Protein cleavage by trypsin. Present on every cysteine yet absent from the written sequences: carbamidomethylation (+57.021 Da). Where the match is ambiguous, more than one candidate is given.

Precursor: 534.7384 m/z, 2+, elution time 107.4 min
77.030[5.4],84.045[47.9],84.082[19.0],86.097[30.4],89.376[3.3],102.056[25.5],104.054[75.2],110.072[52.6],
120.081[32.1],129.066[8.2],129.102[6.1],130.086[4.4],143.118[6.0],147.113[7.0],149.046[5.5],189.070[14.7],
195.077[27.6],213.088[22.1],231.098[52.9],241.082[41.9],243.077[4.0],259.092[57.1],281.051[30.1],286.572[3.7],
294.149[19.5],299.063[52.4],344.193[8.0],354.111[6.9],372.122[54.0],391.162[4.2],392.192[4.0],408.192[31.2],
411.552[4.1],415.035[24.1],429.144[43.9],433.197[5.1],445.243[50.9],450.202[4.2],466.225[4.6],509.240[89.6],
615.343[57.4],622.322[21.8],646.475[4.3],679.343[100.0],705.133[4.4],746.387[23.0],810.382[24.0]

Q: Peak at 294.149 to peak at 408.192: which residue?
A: The distance between the peaks is 114.043, which fits the residue mass of asparagine (N), 114.043.

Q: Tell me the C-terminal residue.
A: K, lysine.

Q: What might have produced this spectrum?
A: EEMGLTNM[Oxidation]K
Estimated confidence: 99%
Other possibilities: none

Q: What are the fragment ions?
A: 679.343 is y(6); 509.240 is y(4); 104.054 is imm(M); 615.343 is y(6)-CH4SO; 259.092 is b(2); 372.122 is b(3)-H2O; 231.098 is a(2); 445.243 is y(4)-CH4SO; 84.045 is imm(E-H2O); 429.144 is b(4)-H2O; 241.082 is b(2)-H2O; 408.192 is y(3); 86.097 is imm(L/I); 102.056 is a(1); 810.382 is y(7); 746.387 is y(7)-CH4SO; 622.322 is y(5); 294.149 is y(2); 84.082 is imm(K-NH3); 189.070 is MG internal; 344.193 is y(3)-CH4SO; 147.113 is y(1); 129.102 is y(1)-H2O; 130.086 is y(1)-NH3; 391.162 is y(3)-NH3

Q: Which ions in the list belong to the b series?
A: b2.

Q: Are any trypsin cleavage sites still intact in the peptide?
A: Zero missed sites.